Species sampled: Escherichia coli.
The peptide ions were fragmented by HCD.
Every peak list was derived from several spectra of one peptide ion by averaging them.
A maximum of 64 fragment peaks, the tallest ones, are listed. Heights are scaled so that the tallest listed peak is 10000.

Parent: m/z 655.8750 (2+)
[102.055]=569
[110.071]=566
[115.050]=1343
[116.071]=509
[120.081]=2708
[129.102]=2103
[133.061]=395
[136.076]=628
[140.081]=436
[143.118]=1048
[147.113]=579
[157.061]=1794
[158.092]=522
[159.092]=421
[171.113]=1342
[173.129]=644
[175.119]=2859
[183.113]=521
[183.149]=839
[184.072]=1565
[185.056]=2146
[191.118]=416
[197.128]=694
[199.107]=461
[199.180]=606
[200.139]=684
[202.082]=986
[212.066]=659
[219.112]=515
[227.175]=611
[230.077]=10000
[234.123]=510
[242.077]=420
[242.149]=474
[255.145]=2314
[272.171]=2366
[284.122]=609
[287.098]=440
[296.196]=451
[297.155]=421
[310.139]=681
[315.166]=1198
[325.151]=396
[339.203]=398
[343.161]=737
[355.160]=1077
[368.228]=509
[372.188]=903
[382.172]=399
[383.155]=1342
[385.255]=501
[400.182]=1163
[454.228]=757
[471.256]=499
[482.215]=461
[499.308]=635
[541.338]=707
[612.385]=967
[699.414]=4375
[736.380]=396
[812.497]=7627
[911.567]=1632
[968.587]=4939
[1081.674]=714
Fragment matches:
175.119  y1
272.171  y2
385.255  y3
612.385  y5
699.414  y6
812.497  y7
911.567  y8
968.587  y9
1081.674  y10
541.338  y10++
230.077  b2
343.161  b3
400.182  b4
158.092  y1-NH3
255.145  y2-NH3
368.228  y3-NH3
212.066  b2-H2O
325.151  b3-H2O
382.172  b4-H2O
383.155  b4-NH3
202.082  a2
315.166  a3
372.188  a4
143.118  internal-LG-CO
171.113  internal-LG
Best match: NN(deam)LGVISLNLPR
Confidence: 90%
Next best: N(deam)NLGVISLNLPR (10%)
The site of the modification is ambiguous.
Formula: C57H99N17O18
Calculated mass: 1309.7354 Da
Matched intensity: 63%
From protein: Anaerobic ribonucleoside-triphosphate reductase (nrdD, P28903)
Protein's organism: Escherichia coli
Residues whose order the peaks leave open: N1-N2, L8-N9